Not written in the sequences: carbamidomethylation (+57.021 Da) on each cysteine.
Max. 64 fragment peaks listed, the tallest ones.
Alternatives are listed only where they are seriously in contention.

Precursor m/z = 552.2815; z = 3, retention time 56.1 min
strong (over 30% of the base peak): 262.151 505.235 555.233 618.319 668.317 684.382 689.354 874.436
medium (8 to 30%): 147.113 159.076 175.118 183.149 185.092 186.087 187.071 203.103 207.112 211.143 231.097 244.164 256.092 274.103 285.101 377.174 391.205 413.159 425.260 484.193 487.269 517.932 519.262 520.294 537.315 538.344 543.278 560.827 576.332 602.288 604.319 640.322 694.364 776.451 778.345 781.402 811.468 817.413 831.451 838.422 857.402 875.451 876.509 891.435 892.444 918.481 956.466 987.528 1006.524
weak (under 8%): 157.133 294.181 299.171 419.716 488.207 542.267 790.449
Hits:
#1 M(ox)HQAALLGQALQDSR	99%
Formula: C68H115N23O23S
Calculated mass: 1653.8257 Da
Share of listed intensity explained: 57%
Cleavages seen: 13 of 14
Protein's organism: Homo sapiens
Precursor neutral mass: 1653.823 Da
Explained peaks: y(1) (175.118) | internal GQ (186.087) | y(2) (262.151) | b(2) (285.101) | internal LGQ (299.171) | y(3) (377.174) | b(7)^2+ (391.205) | b(3) (413.159) | b(8)^2+ (419.716) | b(4) (484.193) | y(4)-NH3 (488.207) | y(4) (505.235) | b(10)^2+ (519.262) | b(5) (555.233) | b(6)-CH4SO (604.319) | y(5) (618.319) | a(6) (640.322) | b(6) (668.317) | y(6) (689.354) | b(7) (781.402) | y(7) (817.413) | b(8) (838.422) | y(8)-NH3 (857.402) | y(8) (874.436) | y(9) (987.528)

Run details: Origin (species): Homo sapiens. Recorded for this sample: strain: NB4; material: cells; medium: RPMI-1640; method: label-free nanoLC-MS/MS, Q Exactive, Top10 HCD. Fragmented by HCD.